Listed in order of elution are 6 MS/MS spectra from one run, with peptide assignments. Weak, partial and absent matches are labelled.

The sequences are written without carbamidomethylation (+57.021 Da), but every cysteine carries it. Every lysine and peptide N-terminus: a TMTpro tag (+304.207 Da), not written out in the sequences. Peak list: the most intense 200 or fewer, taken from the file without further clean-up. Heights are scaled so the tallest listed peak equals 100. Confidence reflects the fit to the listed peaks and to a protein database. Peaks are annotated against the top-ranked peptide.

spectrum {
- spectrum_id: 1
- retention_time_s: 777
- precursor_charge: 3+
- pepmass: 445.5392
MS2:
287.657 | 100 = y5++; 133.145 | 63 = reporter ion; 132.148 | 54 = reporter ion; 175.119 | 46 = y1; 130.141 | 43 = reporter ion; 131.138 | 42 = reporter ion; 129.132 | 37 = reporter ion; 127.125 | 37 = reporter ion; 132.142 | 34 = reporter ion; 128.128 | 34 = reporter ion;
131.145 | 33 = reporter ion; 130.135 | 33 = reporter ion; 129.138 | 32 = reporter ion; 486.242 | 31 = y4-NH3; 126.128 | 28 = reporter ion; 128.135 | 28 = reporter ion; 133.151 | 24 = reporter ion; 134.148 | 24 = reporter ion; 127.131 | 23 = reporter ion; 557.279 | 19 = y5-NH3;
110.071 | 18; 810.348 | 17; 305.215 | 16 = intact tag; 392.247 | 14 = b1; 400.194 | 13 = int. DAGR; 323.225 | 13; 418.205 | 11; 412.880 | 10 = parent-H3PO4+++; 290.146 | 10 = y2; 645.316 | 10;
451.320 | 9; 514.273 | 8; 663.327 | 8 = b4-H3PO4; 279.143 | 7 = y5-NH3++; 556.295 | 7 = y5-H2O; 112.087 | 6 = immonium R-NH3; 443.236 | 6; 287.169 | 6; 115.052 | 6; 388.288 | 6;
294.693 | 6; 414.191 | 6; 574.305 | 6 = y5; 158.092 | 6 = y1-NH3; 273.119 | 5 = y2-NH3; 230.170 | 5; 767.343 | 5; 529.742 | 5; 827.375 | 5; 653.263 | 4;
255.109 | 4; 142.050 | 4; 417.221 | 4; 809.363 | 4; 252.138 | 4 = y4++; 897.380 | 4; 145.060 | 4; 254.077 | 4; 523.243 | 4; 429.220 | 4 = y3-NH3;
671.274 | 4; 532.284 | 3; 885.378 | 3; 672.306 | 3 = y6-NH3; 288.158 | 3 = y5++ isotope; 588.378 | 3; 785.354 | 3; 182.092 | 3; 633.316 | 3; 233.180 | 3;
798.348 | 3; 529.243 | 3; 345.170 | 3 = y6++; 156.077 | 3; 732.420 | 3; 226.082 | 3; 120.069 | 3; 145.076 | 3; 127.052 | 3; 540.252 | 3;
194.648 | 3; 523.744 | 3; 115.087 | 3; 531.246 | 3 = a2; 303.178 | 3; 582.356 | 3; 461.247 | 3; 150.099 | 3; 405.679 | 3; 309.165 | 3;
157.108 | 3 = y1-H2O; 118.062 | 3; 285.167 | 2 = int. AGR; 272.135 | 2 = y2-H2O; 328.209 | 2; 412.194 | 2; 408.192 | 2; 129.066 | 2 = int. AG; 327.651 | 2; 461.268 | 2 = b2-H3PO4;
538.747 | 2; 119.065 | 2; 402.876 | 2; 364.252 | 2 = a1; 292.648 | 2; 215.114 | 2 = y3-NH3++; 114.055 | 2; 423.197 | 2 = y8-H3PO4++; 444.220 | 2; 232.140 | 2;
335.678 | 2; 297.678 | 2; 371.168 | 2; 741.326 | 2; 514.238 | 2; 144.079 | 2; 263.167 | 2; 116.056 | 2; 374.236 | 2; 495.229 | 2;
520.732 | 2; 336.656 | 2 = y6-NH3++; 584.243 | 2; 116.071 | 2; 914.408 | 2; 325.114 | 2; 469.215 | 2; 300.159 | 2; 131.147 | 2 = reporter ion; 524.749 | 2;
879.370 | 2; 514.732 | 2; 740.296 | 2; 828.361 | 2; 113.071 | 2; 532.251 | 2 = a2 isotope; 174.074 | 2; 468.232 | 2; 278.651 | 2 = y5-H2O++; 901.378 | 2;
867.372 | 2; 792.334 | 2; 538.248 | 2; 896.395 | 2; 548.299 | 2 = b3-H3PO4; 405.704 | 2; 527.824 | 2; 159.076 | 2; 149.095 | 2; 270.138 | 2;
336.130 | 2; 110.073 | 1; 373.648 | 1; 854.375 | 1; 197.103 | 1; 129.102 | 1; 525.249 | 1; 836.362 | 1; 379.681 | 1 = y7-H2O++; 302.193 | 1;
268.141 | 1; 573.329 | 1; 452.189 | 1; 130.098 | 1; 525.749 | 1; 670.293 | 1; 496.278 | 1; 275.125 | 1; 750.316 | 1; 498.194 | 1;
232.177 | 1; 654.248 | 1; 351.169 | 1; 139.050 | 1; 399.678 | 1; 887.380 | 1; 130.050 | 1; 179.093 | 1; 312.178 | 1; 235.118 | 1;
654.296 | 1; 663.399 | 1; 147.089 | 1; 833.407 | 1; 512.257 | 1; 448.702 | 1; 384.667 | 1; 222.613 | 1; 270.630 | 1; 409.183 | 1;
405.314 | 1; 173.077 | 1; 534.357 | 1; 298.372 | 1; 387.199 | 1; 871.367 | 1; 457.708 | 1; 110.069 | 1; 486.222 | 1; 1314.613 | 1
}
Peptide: SS(ph)SDAGRDR (about even) or SSS(ph)DAGRDR (about even)
Localization is not certain.
Neutral mass: 1333.596 Da

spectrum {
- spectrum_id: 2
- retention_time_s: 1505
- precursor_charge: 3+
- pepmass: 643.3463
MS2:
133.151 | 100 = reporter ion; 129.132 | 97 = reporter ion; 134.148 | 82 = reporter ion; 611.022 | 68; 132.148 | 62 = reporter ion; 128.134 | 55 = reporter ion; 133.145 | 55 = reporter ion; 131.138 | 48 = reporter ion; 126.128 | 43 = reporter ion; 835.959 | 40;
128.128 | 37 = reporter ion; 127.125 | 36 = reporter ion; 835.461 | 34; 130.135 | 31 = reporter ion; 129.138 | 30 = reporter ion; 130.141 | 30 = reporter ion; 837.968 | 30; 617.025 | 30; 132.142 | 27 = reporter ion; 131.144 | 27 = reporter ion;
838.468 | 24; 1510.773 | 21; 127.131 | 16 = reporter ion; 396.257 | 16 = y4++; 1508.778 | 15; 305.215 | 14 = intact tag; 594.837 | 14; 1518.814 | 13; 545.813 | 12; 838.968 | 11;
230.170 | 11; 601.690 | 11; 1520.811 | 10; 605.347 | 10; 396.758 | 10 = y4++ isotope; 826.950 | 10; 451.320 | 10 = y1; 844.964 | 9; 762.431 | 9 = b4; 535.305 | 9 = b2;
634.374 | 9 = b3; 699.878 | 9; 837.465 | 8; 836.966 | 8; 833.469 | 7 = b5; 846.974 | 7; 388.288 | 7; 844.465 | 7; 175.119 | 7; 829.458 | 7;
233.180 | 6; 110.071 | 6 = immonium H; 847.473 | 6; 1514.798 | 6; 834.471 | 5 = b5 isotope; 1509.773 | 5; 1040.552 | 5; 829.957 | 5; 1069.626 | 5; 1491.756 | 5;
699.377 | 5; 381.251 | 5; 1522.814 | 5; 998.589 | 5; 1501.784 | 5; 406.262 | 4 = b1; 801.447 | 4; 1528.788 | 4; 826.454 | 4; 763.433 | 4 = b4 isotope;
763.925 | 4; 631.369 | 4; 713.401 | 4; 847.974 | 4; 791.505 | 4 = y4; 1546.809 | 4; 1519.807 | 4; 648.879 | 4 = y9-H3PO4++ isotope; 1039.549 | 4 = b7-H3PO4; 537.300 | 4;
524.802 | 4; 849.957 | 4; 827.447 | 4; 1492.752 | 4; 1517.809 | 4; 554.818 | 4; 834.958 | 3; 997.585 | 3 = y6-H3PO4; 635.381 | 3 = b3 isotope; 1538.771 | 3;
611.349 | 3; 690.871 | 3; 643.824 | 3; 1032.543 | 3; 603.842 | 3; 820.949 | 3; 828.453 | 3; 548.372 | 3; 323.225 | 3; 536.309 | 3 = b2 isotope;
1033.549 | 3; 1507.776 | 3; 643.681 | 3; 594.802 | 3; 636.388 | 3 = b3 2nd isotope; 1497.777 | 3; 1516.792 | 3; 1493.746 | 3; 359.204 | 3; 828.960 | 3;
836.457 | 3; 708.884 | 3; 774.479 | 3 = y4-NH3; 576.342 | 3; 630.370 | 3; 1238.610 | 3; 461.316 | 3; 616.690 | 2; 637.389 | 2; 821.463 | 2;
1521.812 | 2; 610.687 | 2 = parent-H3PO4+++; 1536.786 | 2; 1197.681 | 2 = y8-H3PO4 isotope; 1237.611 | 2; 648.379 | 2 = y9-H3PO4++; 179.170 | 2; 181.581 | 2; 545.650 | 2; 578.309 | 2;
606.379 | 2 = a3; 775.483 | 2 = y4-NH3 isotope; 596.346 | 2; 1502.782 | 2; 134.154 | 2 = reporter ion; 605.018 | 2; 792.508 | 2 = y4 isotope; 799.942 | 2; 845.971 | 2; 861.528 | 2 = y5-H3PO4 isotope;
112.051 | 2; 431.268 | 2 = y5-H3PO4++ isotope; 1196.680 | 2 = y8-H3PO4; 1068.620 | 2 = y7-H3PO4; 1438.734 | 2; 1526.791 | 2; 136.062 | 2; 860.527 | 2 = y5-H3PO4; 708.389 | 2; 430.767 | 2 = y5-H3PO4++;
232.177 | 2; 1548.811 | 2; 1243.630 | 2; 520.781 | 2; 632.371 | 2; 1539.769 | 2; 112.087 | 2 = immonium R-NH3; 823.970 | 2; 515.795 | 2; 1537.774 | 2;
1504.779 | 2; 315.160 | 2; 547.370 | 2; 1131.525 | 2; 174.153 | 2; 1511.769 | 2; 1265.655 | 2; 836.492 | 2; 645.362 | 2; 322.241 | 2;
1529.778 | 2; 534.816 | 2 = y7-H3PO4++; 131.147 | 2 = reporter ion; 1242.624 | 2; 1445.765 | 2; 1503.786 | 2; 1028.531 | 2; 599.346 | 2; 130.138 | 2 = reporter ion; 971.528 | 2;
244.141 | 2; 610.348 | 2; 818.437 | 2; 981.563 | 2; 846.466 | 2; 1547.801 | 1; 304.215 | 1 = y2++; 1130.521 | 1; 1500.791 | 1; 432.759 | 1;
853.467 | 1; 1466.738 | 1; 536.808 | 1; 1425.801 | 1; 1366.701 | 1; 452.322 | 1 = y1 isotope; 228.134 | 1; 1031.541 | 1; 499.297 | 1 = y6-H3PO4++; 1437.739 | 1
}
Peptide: TEVQAHS(ph)PSRK (highly likely)
Mods: phosphorylation on S7
Matched intensity: 56%
Neutral mass: 1927.017 Da

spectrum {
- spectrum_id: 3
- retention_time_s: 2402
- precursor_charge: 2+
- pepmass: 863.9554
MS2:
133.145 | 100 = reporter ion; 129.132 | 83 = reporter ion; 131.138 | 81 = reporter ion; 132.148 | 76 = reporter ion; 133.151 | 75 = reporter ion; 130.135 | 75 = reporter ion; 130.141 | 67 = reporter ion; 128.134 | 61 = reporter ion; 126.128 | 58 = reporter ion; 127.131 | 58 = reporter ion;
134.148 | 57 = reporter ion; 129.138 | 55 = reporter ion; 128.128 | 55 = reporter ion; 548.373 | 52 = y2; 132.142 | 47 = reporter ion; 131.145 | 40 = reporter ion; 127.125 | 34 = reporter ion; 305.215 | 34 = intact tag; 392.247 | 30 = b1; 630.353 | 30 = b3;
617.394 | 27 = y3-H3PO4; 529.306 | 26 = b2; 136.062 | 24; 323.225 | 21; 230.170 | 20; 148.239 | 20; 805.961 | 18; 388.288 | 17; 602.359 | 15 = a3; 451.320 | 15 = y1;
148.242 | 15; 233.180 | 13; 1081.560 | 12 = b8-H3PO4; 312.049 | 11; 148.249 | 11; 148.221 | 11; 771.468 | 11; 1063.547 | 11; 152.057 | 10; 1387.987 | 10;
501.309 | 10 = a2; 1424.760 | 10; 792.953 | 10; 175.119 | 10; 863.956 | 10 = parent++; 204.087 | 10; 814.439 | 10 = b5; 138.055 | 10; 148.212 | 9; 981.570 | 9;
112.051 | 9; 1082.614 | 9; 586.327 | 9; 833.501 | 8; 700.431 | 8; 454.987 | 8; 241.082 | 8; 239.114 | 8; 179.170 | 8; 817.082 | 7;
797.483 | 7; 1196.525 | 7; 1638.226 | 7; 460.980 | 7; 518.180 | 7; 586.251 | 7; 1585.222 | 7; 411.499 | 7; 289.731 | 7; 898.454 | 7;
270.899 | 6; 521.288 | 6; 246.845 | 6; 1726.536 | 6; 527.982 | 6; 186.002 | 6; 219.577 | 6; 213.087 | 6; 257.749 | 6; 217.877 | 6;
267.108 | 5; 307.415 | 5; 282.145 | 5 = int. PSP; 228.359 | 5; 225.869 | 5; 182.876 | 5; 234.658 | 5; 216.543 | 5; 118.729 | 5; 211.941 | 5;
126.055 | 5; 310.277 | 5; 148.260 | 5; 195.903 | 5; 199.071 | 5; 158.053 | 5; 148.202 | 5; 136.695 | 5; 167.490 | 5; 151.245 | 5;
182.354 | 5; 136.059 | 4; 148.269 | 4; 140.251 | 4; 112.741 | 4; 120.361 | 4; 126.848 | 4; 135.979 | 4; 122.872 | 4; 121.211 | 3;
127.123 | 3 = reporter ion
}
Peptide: SHTPSPTS(ph)PK (highly likely) or SHTPS(ph)PTSPK (less likely)
Localization is not certain.
Mods: phosphorylation on S8
Matched intensity: 67%
Neutral mass: 1725.896 Da

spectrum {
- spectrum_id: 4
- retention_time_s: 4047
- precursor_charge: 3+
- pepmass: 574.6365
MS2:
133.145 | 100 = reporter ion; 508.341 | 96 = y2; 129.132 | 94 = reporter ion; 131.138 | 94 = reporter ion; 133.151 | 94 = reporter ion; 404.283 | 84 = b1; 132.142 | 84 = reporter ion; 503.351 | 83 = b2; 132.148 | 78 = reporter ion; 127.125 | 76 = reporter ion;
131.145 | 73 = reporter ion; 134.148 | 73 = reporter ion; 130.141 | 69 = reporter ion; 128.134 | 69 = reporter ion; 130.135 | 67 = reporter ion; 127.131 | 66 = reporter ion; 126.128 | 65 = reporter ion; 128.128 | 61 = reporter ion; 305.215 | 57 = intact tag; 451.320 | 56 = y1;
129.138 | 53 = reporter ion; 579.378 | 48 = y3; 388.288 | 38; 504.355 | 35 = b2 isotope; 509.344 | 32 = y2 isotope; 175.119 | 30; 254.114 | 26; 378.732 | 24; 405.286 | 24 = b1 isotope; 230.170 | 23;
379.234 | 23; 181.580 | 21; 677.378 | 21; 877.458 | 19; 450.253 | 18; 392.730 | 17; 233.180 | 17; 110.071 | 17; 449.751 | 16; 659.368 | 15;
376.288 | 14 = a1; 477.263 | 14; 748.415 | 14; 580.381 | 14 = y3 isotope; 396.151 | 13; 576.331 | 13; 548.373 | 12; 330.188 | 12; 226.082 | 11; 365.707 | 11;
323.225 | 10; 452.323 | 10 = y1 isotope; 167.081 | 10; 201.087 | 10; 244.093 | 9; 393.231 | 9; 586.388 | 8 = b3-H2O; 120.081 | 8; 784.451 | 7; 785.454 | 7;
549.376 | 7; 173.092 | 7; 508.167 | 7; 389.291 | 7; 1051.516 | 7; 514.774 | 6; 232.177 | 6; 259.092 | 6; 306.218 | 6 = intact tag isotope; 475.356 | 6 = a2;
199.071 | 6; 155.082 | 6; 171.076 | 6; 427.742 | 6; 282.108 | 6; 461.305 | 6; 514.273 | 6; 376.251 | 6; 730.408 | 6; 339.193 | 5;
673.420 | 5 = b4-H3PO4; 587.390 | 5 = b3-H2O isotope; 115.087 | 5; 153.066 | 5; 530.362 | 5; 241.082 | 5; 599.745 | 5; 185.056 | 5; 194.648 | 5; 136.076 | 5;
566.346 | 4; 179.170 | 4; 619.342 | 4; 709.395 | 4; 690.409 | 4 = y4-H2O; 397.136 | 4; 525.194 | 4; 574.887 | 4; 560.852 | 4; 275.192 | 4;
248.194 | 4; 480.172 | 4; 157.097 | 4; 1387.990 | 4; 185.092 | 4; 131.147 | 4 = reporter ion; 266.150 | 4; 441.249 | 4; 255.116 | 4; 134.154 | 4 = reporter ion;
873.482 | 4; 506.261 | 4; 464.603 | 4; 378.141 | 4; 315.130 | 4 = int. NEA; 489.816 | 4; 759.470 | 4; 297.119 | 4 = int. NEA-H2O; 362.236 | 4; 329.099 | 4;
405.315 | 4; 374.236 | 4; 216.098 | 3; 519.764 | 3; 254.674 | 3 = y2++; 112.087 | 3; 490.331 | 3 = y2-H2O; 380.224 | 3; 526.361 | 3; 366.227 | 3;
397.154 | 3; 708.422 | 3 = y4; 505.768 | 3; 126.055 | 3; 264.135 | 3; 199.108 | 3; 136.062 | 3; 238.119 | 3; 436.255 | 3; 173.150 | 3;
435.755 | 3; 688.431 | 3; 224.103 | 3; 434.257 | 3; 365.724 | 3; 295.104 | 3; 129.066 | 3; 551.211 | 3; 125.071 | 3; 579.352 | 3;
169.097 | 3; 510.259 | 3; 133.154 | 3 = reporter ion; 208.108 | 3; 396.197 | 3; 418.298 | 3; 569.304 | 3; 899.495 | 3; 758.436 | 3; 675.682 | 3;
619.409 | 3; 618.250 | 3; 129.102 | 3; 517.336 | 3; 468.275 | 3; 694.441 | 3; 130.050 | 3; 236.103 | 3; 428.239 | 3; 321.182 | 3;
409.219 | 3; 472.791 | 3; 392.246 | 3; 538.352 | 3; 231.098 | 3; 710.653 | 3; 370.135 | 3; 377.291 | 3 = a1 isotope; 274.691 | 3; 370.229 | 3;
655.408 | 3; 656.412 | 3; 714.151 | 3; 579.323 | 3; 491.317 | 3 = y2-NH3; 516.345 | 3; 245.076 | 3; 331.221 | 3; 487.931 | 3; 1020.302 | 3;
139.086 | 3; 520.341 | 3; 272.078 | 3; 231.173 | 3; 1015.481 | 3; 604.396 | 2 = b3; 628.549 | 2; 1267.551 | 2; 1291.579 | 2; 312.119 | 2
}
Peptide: VVTS(ph)ENEAGK (about even) or VVT(ph)SENEAGK (about even)
Localization is not certain.
Neutral mass: 1720.888 Da

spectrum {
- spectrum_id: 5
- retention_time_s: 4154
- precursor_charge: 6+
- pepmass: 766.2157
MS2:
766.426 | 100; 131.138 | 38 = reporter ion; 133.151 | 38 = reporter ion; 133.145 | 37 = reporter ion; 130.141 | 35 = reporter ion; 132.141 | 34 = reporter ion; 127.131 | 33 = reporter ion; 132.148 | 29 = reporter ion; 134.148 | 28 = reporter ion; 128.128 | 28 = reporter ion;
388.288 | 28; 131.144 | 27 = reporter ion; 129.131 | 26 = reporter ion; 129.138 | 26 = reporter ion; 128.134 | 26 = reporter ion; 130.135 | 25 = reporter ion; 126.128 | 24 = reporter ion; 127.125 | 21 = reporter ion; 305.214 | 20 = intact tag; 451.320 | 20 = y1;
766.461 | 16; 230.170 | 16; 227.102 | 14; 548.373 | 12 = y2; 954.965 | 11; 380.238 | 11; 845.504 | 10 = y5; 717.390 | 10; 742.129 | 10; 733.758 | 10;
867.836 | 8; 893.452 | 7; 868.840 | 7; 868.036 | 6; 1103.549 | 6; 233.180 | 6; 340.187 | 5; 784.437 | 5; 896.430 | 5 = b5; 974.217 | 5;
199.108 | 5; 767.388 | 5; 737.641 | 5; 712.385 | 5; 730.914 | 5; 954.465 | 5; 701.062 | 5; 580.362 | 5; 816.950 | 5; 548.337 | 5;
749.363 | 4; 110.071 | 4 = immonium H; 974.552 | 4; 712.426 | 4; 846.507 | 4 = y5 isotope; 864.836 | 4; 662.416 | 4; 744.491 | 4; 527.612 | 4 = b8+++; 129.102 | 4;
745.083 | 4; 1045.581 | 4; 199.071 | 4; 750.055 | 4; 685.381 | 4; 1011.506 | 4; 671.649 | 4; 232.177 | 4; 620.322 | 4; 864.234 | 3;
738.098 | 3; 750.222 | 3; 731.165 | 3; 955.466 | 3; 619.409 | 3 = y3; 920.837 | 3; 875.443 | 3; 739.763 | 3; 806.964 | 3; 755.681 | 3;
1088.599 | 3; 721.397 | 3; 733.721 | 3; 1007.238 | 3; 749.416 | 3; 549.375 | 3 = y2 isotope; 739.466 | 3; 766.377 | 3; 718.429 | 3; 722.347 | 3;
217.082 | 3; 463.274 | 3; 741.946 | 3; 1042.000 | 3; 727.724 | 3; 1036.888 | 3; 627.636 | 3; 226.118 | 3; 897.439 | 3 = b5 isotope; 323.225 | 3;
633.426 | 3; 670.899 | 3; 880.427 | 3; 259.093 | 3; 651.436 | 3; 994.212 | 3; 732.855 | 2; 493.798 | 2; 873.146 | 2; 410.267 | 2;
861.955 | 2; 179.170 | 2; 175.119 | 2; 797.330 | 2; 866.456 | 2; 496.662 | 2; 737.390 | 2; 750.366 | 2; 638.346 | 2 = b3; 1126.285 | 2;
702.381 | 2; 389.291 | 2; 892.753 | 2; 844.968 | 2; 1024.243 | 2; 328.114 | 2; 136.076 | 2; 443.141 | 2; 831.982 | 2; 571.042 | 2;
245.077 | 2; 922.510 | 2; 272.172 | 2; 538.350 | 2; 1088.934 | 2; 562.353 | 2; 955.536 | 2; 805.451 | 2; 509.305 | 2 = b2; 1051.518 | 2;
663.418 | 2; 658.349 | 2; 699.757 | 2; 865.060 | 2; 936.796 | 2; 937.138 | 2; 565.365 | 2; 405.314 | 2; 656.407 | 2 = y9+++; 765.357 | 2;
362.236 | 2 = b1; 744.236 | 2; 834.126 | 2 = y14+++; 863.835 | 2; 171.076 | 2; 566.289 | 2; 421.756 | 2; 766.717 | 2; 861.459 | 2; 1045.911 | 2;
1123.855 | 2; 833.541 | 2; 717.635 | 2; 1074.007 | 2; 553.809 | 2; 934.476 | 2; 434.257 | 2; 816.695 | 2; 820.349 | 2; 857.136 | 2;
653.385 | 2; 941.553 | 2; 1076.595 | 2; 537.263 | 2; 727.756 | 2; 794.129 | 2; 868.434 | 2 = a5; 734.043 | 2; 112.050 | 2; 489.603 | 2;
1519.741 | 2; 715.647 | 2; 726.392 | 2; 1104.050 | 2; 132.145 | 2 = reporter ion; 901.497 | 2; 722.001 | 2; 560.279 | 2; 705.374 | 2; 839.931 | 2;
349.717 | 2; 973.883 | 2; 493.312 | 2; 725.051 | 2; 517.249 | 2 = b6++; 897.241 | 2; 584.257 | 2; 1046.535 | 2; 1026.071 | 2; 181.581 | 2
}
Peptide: GFEEEHKDS(ph)DDDSSDDEQEKKPEAPK (about even) or GFEEEHKDSDDDS(ph)SDDEQEKKPEAPK (less likely) or GFEEEHKDSDDDSS(ph)DDEQEKKPEAPK (less likely)
Localization is not certain.
Neutral mass: 4591.251 Da

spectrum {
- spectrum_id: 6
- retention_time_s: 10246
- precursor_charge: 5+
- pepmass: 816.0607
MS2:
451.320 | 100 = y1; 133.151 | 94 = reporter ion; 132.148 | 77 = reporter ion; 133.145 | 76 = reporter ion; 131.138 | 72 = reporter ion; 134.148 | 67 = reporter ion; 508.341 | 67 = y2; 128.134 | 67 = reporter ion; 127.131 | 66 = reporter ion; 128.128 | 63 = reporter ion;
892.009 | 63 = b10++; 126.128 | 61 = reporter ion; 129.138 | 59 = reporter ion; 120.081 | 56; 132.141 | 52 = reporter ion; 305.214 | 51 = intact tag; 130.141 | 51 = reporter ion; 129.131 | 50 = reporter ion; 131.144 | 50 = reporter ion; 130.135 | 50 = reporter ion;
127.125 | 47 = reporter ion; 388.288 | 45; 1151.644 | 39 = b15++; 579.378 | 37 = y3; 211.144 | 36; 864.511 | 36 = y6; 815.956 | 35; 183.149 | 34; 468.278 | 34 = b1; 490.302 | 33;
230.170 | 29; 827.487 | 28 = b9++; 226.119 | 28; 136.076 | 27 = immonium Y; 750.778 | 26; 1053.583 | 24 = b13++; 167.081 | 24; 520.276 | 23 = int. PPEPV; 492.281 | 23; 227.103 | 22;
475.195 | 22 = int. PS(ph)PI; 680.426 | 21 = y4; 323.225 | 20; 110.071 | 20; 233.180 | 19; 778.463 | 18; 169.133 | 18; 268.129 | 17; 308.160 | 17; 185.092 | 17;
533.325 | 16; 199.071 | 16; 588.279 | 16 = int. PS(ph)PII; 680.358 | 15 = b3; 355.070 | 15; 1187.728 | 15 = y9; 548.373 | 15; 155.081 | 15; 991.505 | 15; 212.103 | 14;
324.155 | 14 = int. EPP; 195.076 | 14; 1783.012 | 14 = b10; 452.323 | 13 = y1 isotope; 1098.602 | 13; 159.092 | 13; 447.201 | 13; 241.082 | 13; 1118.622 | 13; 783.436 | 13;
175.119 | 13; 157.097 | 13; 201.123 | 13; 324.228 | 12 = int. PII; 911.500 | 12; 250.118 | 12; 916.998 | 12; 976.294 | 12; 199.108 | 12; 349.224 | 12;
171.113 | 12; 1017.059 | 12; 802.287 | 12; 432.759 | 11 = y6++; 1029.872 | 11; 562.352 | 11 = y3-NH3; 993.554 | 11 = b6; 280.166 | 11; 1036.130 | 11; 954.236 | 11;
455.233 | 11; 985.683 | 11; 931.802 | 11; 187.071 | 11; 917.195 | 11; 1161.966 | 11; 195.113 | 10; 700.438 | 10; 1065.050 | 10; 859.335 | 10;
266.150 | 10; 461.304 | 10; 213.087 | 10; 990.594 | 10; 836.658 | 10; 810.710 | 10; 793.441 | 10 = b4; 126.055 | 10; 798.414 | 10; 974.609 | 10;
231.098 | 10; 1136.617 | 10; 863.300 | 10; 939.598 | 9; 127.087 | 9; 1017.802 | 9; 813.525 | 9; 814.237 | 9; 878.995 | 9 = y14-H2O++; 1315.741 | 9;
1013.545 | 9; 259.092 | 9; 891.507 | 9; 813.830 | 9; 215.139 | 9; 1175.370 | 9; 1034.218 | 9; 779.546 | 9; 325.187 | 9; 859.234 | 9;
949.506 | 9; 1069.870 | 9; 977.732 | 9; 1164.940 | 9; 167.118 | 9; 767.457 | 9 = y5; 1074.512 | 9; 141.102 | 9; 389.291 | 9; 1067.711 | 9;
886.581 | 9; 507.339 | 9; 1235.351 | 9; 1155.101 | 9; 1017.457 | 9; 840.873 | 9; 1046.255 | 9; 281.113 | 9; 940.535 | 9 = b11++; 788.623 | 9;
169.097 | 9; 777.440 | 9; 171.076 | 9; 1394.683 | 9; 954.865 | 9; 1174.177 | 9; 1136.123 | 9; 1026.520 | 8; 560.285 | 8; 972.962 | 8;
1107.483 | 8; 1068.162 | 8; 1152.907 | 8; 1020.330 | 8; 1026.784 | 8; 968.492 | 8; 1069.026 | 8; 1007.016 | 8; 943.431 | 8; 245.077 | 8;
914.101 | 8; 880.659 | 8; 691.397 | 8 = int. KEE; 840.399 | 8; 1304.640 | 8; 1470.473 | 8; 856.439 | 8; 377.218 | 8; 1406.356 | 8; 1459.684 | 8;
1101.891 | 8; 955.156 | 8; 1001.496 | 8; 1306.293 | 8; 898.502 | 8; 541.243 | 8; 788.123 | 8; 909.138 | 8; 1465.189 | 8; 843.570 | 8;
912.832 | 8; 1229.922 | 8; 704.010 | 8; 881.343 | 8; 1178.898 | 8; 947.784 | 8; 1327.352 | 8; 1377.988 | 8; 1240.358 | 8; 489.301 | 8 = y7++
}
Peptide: YPDLSLVKEEPPEPVPS(ph)PIIPILPSTAGK (almost certain)
Mods: phosphorylation on S17
Matched intensity: 49%
Neutral mass: 4075.267 Da

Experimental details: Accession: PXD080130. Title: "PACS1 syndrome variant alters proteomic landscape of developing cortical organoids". Material from Homo sapiens was analysed. Conditions of this sample: material: cortical organoids. Proteins were subjected to digestion with trypsin. Instrument: Orbitrap Fusion Lumos, HCD.